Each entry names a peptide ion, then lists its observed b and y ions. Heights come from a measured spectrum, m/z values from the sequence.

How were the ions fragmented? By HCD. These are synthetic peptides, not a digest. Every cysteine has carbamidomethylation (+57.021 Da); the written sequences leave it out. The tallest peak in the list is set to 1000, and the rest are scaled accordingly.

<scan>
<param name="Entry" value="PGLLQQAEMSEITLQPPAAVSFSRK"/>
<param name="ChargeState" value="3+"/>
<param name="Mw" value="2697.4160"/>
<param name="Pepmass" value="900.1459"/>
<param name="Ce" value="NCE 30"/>
<productMz>1059.5946 530.3009 1184.5616 962.5418 837.4465 931.4957 481.7745 968.4870 1187.6531 268.1656 509.3082 1297.6456 1300.7372 708.4039 147.1128 381.2496 624.3464 637.3668 723.4148 794.4519 1055.5190 1398.6934</productMz>
<intensity>1000 517 250 233 133 133 117 117 117 100 83 83 67 50 33 33 33 33 33 33 33 33</intensity>
<ann>"y10" "y10^2" "b11" "y9" "b8" "y17^2" "y9^2" "b9" "y11" "b3" "b5" "b12" "y12" "b7" "y1" "b4" "y5" "b6" "y6" "y7" "b10" "b13"</ann>
</scan>

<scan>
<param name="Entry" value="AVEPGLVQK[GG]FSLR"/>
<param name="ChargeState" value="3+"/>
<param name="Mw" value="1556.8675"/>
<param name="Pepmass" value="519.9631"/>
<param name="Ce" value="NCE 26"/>
<productMz>629.8669 171.1128 694.3882 496.2878 522.3035 892.4999 300.1554 666.3821 375.2350 581.3406 382.7243 446.7536 764.4413 991.5684 175.1190 288.2030 567.3137 743.9225</productMz>
<intensity>1000 280 210 100 90 80 70 70 60 50 40 40 40 40 30 20 10 10</intensity>
<ann>"y10^2" "b2" "y11^2" "y7^2" "y4" "y6" "b3" "b7" "y3" "y9^2" "y5^2" "y6^2" "y5" "y7" "y1" "y2" "b6" "y12^2"</ann>
</scan>

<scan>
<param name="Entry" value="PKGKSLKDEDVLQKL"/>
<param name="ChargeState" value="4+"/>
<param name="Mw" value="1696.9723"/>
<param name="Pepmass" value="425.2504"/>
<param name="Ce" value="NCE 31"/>
<productMz>549.7931 260.1969 501.3395 599.3273 370.2449 366.8645 388.2554 226.1550 251.1734 492.2797 427.7584 132.1019 411.2714 611.3875 655.8694 206.1394 739.4825 283.1765 306.1974 399.8873 498.3035 534.3138 544.3033 600.4079 249.6554 300.7076 491.6155 715.4349 719.8986 854.5094 1098.5790</productMz>
<intensity>1000 540 480 480 460 340 310 210 170 170 90 50 50 50 50 40 30 20 20 20 20 20 20 20 10 10 10 10 10 10 10</intensity>
<ann>"b10^2" "y2" "y4" "b11^2" "b7^2" "b10^3" "y3" "b2" "y4^2" "b9^2" "b8^2" "y1" "b4" "b6" "b12^2" "b4^2" "b7" "b3" "b6^2" "b11^3" "b5" "y14^3" "y9^2" "y5" "b5^2" "y5^2" "y13^3" "y6" "b13^2" "b8" "b10"</ann>
</scan>

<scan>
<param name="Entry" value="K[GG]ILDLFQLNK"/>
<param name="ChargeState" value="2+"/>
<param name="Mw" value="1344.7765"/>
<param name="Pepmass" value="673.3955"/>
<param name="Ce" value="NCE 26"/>
<productMz>990.5618 356.2292 877.4778 469.3133 261.1557 649.3668 762.4509 374.2398 697.4243 1085.6354 972.5513 502.2984 584.3402 844.4927 1103.6459 147.1128 1199.6783 486.7793</productMz>
<intensity>1000 410 390 250 170 170 150 130 130 130 120 110 100 100 80 60 50 20</intensity>
<ann>"y8" "b2" "y7" "b3" "y2" "y5" "y6" "y3" "b5" "b8" "b7" "y4" "b4" "b6" "y9" "y1" "b9" "b7^2"</ann>
</scan>

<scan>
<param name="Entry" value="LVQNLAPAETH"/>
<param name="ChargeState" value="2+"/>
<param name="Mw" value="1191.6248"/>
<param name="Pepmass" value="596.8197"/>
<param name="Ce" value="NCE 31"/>
<productMz>554.2569 625.2940 257.1244 156.0768 852.4210 213.1598 738.3781 341.2183 455.2613 386.1670 457.2041 568.3453 980.4796 277.6321 490.7434 639.3824</productMz>
<intensity>1000 470 230 210 160 120 120 110 80 70 70 60 60 30 20 10</intensity>
<ann>"y5" "y6" "y2" "y1" "y8" "b2" "y7" "b3" "b4" "y3" "y4" "b5" "y9" "y5^2" "y9^2" "b6"</ann>
</scan>

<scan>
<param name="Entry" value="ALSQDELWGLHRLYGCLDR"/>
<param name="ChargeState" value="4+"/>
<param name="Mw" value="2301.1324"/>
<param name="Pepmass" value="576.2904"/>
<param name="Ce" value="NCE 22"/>
<productMz>706.6777 185.1284 634.9808 677.6670 680.3511 744.3724 773.3908 951.9676 515.9296 596.6385 829.9329 595.2984</productMz>
<intensity>1000 100 80 60 50 40 40 40 20 20 20 10</intensity>
<ann>"y17^3" "b2" "y15^3" "y16^3" "y11^2" "y18^3" "y12^2" "y15^2" "y12^3" "y14^3" "y13^2" "y9^2"</ann>
</scan>

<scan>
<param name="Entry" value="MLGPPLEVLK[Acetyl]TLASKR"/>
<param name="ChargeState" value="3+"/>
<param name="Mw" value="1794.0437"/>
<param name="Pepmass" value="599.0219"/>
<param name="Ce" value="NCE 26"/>
<productMz>775.9669 747.4561 832.5089 698.9297 245.1318 302.1533 675.4148 958.6044 390.2459 461.2831 593.8613 845.5203 1186.7155 1396.8522 650.4034 1057.6729</productMz>
<intensity>1000 170 170 150 140 30 30 30 20 20 20 20 20 20 10 10</intensity>
<ann>"y14^2" "y13^2" "y15^2" "y12^2" "b2" "b3" "y6" "y8" "y3" "y4" "y10^2" "y7" "y10" "y12" "y11^2" "y9"</ann>
</scan>

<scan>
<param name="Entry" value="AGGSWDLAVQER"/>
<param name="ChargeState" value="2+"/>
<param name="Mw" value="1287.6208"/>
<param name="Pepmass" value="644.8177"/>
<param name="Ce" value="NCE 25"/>
<productMz>602.3256 830.4366 531.2885 432.2201 715.4097 1016.5160 273.1194 574.2256 304.1616 459.1987 687.3097 508.7616 758.3468 175.1190 186.0873 857.4152 129.0659 609.2991 552.2776 580.7884 1103.5480 1160.5695 985.4738 1114.5164</productMz>
<intensity>1000 850 590 550 540 390 220 190 160 120 120 110 110 90 70 70 50 50 40 40 40 30 20 10</intensity>
<ann>"y5" "y7" "y4" "y3" "y6" "y8" "b4" "b6" "y2" "b5" "b7" "y8^2" "b8" "y1" "b3" "b9" "b2" "y11^2" "y9^2" "y10^2" "y9" "y10" "b10" "b11"</ann>
</scan>

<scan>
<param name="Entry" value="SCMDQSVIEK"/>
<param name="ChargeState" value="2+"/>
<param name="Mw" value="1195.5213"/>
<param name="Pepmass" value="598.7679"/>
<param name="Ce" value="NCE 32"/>
<productMz>248.0699 949.4659 818.4254 389.2395 147.1128 276.1554 575.3399 703.3985 488.3079 555.2519 494.1374 379.1104 622.1960 709.2280 1109.4966 475.2366</productMz>
<intensity>1000 870 540 360 240 240 230 190 90 80 70 50 20 20 20 10</intensity>
<ann>"b2" "y8" "y7" "y3" "y1" "y2" "y5" "y6" "y4" "y9^2" "b4" "b3" "b5" "b6" "y9" "y8^2"</ann>
</scan>

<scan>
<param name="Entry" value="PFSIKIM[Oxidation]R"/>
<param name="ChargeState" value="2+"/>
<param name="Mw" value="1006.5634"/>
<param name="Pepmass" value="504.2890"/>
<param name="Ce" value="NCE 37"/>
<productMz>175.1190 245.1284 763.4495 332.1605 563.3334 910.5179 435.2384 382.2284 455.7626 676.4174 282.1703 322.1544 338.7124</productMz>
<intensity>1000 750 688 656 438 344 250 219 219 156 62 62 31</intensity>
<ann>"y1" "b2" "y6" "b3" "y4" "y7" "y3" "y6^2" "y7^2" "y5" "y4^2" "y2" "y5^2"</ann>
</scan>

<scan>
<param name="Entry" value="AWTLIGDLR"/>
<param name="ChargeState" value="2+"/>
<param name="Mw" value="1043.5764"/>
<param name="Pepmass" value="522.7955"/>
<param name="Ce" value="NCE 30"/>
<productMz>787.4672 573.3355 288.2030 258.1237 460.2514 686.4196 359.1714 472.2554 175.1190 287.1714 343.7134 403.2299 585.3395</productMz>
<intensity>1000 590 570 470 410 390 210 50 30 20 20 20 10</intensity>
<ann>"y7" "y5" "y2" "b2" "y4" "y6" "b3" "b4" "y1" "y5^2" "y6^2" "y3" "b5"</ann>
</scan>